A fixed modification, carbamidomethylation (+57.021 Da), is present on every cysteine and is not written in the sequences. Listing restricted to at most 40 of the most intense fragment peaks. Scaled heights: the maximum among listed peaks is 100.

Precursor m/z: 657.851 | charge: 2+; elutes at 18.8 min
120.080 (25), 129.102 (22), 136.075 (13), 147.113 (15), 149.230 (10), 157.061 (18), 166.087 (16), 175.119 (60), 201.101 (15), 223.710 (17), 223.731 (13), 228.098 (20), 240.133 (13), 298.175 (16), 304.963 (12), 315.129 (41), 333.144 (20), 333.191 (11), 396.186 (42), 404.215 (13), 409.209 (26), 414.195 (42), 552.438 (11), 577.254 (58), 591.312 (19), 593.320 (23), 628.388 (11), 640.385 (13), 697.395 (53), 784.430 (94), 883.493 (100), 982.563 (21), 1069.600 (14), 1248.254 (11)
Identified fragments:
- 147.113: y1
- 697.395: y6
- 784.430: y7
- 883.493: y8
- 982.563: y9
- 1069.600: y10
- 333.144: b4
- 129.102: y1-H2O
- 157.061: b2-H2O
- 228.098: b3-H2O
- 315.129: b4-H2O
- 414.195: b5-H2O
Peptide call: SSASVVSPEARPK
Conf.: very high, 99%
Calculated mass: 1313.6939 Da; Cleavages seen: 6 of 12; Protein match: EZH inhibitory protein (Ezhip, B1B0V2); Location: 326-338; Measured neutral mass: 1313.687 Da; Stretches of unproven order: S1-A3, P8-P12

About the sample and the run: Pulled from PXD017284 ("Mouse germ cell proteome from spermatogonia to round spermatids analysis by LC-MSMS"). This one is from Mus musculus. Sample conditions: material: male germ cells; fraction: fraction 2. Enzyme used for proteolysis: trypsin. Instrument: Q Exactive HF; fragmentation: HCD.